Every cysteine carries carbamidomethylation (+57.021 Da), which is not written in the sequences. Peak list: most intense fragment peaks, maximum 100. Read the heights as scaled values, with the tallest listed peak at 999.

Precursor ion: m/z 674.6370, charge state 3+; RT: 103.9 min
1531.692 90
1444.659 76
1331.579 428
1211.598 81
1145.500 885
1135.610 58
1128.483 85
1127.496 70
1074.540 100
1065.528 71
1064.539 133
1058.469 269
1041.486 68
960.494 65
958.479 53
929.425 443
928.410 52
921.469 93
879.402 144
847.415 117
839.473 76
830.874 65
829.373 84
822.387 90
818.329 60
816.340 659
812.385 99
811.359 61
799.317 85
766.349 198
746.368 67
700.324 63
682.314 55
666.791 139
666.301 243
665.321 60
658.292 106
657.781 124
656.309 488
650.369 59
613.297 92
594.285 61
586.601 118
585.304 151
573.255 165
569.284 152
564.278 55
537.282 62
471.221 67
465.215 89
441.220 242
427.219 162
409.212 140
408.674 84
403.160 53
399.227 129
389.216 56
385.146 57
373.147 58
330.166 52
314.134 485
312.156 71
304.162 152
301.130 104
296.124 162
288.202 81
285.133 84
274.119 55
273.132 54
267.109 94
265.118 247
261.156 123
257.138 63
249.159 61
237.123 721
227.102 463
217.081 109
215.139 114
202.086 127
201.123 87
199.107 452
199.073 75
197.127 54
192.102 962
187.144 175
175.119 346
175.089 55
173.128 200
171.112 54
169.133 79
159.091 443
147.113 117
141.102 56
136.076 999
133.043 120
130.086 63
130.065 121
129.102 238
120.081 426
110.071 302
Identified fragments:
* 175.119 = y1
* 304.162 = y2
* 441.220 = y3
* 569.284 = y4
* 656.309 = y5
* 816.340 = y6
* 408.674 = y6(2+)
* 929.425 = y7
* 465.215 = y7(2+)
* 1058.469 = y8
* 1145.500 = y9
* 573.255 = y9(2+)
* 1331.579 = y10
* 666.301 = y10(2+)
* 1444.659 = y11
* 1531.692 = y12
* 766.349 = y12(2+)
* 830.874 = y13(2+)
* 879.402 = y14(2+)
* 586.601 = y14(3+)
* 265.118 = b2
* 799.317 = y6-NH3
* 1127.496 = y9-H2O
* 1128.483 = y9-NH3
* 657.781 = y10-NH3(2+)
* 237.123 = a2
* 171.112 = internal TP-CO
* 173.128 = internal SL-CO
* 199.073 = internal ES-H2O
* 199.107 = internal TP
* 201.123 = internal SL
* 217.081 = internal ES
* 227.102 = internal PE
* 267.109 = internal HE
* 274.119 = internal WS
* 296.124 = internal PES-H2O
* 312.156 = internal ESL-H2O
* 314.134 = internal PES
* 330.166 = internal ESL
* 403.160 = internal WSE
* 427.219 = internal PESL
* 613.297 = internal PESLW
* 110.071 = imm(H)
* 133.043 = imm(C(cam))
* 136.076 = imm(Y)
* 159.091 = imm(W)
Best match: YTPESLWSELCSQHER, near certain, 99%
Calculated mass: 2020.8949 Da | Precursor error: -2.8 ppm | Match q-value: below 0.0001 | Measured neutral mass: 2020.889 Da | Order not fixed by the main ion series: Y1-T2

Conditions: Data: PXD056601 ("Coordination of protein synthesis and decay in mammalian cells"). The sample was prepared from Mus musculus. Proteolytic enzyme: trypsin. Acquisition: HCD on Orbitrap Exploris 480.